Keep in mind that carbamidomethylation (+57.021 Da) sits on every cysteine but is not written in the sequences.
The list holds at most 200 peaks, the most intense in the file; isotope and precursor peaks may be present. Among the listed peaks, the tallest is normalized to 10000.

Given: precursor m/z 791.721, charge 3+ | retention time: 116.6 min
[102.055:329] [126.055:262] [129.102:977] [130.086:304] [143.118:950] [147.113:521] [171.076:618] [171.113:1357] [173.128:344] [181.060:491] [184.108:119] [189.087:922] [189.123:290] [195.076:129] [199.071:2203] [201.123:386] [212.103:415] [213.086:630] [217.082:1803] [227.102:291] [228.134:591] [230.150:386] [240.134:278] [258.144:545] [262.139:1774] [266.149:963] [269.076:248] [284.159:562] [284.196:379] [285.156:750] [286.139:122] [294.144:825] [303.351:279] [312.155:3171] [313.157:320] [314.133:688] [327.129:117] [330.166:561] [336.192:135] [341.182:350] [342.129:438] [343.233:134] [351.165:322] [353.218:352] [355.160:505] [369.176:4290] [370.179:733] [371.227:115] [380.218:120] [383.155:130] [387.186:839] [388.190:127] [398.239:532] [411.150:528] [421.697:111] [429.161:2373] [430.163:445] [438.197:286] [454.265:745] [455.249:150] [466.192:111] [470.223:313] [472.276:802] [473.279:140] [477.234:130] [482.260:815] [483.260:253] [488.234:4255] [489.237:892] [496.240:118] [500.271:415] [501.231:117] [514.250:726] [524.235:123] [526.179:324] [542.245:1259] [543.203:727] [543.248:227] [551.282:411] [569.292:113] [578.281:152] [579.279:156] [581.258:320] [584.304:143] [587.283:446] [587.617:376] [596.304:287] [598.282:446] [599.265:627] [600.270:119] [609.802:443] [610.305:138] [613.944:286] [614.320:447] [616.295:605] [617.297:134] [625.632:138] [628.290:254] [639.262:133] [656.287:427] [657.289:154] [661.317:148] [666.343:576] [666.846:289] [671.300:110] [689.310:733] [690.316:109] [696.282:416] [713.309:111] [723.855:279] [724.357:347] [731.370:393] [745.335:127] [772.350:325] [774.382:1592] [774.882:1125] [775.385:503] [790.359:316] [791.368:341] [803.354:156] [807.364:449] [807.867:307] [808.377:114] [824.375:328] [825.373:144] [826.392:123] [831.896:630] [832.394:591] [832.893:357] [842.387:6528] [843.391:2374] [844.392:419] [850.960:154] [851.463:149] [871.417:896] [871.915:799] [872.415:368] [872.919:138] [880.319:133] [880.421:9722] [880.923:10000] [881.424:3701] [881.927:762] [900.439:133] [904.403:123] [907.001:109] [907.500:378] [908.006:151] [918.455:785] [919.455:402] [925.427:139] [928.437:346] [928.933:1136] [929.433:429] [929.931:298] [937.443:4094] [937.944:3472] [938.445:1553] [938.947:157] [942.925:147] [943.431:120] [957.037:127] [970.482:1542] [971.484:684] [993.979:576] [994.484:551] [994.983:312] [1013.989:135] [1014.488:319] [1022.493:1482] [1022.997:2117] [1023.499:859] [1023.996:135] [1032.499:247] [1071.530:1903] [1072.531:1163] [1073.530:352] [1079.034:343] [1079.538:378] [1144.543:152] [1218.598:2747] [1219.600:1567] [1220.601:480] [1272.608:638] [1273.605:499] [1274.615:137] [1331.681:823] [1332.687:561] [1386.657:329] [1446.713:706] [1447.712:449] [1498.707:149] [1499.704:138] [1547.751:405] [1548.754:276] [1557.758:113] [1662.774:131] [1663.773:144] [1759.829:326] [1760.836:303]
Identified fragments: 147.113 (y1); 262.139 (y2); 488.234 (y4); 616.295 (y5); 745.335 (y6); 842.387 (y7); 421.697 (y7++); 970.482 (y8); 1071.530 (y9); 1218.598 (y10); 609.802 (y10++); 1331.681 (y11); 666.343 (y11++); 1446.713 (y12); 723.855 (y12++); 1547.751 (y13); 774.382 (y13++); 1662.774 (y14); 831.896 (y14++); 1759.829 (y15); 880.421 (y15++); 937.443 (y16++); 993.979 (y17++); 1022.493 (y18++); 1079.034 (y19++); 217.082 (b2); 330.166 (b3); 387.186 (b4); 500.271 (b5); 614.320 (b6); 826.392 (b8); 129.102 (y1-H2O); 130.086 (y1-NH3); 470.223 (y4-H2O); 598.282 (y5-H2O); 599.265 (y5-NH3); 824.375 (y7-H2O); 477.234 (y8-NH3++); 871.417 (y15-H2O++); 928.437 (y16-H2O++); 928.933 (y16-NH3++); 1013.989 (y18-NH3++); 199.071 (b2-H2O); 312.155 (b3-H2O); 369.176 (b4-H2O); 482.260 (b5-H2O); 596.304 (b6-H2O); 102.055 (a1); 189.087 (a2); 472.276 (a5); 143.118 (internal LG-CO); 171.113 (internal LG); 173.128 (internal SL-CO); 184.108 (internal NP-CO); 201.123 (internal SL); 212.103 (internal NP); 213.086 (internal PD); 227.102 (internal PE); 228.134 (internal LN); 230.150 (internal TK); 240.134 (internal SLG-H2O); 258.144 (internal SLG); 284.196 (internal LGL); 285.156 (internal GLN); 314.133 (internal PDT); 327.129 (internal NPD); 342.129 (internal PED); 355.160 (internal PEQ); 371.227 (internal SLGL); 398.239 (internal LGLN); 429.161 (internal PDTD); 542.245 (internal PDTDI); 581.258 (internal PEQPE); 689.310 (internal PDTDIF); 696.282 (internal PEQPED); 313.157 (b3-H2O iso1); 370.179 (b4-H2O iso1); 388.190 (b4 iso1); 430.163 (internal PDTD iso1); 473.279 (a5 iso1); 483.260 (b5-H2O iso1); 489.237 (y4 iso1); 543.248 (internal PDTDI iso1); 600.270 (y5-NH3 iso1); 610.305 (y10++ iso1); 617.297 (y5 iso1); 666.846 (y11++ iso1); 690.316 (internal PDTDIF iso1); 724.357 (y12++ iso1); 774.882 (y13++ iso1); 775.385 (y13++ iso2); 825.373 (y7-H2O iso1); 832.394 (y14++ iso1); 832.893 (y14++ iso2); 843.391 (y7 iso1); 844.392 (y7 iso2); 871.915 (y15-H2O++ iso1); 872.415 (y15-H2O++ iso2); 872.919 (y15-H2O++ iso3); 880.923 (y15++ iso1); 881.424 (y15++ iso2); 881.927 (y15++ iso3); 929.433 (y16-NH3++ iso1); 929.931 (y16-NH3++ iso2); 937.944 (y16++ iso1); 938.445 (y16++ iso2); 938.947 (y16++ iso3); 971.484 (y8 iso1); 994.484 (y17++ iso1); 994.983 (y17++ iso2); 1014.488 (y18-NH3++ iso1); 1022.997 (y18++ iso1); 1023.499 (y18++ iso2); 1023.996 (y18++ iso3); 1072.531 (y9 iso1); 1073.530 (y9 iso2); 1079.538 (y19++ iso1); 1219.600 (y10 iso1); 1220.601 (y10 iso2); 1332.687 (y11 iso1); 1447.712 (y12 iso1); 1548.754 (y13 iso1); 1663.773 (y14 iso1); 1760.836 (y15 iso1)
Candidate: ESLGLNPDTDIFTKPEQPEDK
Confidence: confident
Alternatives: none
Calculated monoisotopic mass: 2372.1384 Da
Matched intensity: 85%
Cleavages seen: 18 of 20
Source protein: Aconitate hydratase B (acnB, B9L6J0)
Observed mass: 2372.141 Da

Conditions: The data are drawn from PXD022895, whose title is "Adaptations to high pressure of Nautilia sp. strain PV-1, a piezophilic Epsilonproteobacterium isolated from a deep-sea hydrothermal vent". The biological material was derived from Nautilia sp. PV-1. Conditions of this sample: strain: PV-1; material: cells; genome: NZ_CP026530. Proteins were subjected to digestion with trypsin. Spectra from Q Exactive HF.